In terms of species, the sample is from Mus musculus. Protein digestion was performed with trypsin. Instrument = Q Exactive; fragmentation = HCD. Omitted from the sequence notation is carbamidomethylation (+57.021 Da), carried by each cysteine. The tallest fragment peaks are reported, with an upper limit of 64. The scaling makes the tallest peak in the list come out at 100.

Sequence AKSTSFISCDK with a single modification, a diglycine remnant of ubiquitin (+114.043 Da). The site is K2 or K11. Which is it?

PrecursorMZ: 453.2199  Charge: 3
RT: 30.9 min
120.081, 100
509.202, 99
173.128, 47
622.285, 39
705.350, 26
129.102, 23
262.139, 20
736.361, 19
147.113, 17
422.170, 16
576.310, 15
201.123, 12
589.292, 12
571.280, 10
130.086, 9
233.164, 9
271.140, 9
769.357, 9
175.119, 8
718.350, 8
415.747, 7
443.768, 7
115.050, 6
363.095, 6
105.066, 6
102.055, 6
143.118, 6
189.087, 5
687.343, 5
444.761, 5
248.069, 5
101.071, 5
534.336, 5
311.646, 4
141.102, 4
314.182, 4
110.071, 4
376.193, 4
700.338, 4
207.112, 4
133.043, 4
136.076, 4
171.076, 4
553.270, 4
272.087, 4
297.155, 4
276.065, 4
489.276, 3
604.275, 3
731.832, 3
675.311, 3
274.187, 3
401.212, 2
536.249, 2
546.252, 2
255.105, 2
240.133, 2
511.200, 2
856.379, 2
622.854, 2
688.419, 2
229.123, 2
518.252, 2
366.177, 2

K2 carries the modification: AK[GG]STSFISCDK. y2 at 262.139, y4 at 509.202 and y5 at 622.285 will fit K2 but will not fit K11.

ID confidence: secure
Peak identities: immonium F (120.081) | y4 (509.202) | internal IS-CO (173.128) | y5 (622.285) | y1-H2O (129.102) | y2 (262.139) | b6 (736.361) | y1 (147.113) | y3 (422.170) | internal IS (201.123) | b5 (589.292) | b5-H2O (571.280) | y1-NH3 (130.086) | y6 (769.357) | b6-H2O (718.350) | internal SCD (363.095) | internal ST (189.087) | internal SC (248.069) | y5++ (311.646) | b2 (314.182) | immonium C(cam) (133.043) | internal ST-H2O (171.076) | b2-NH3 (297.155) | internal CD (276.065) | y5-H2O (604.275) | b3 (401.212) | y4++ (255.105) | y7 (856.379) | internal K[GG]STS (518.252)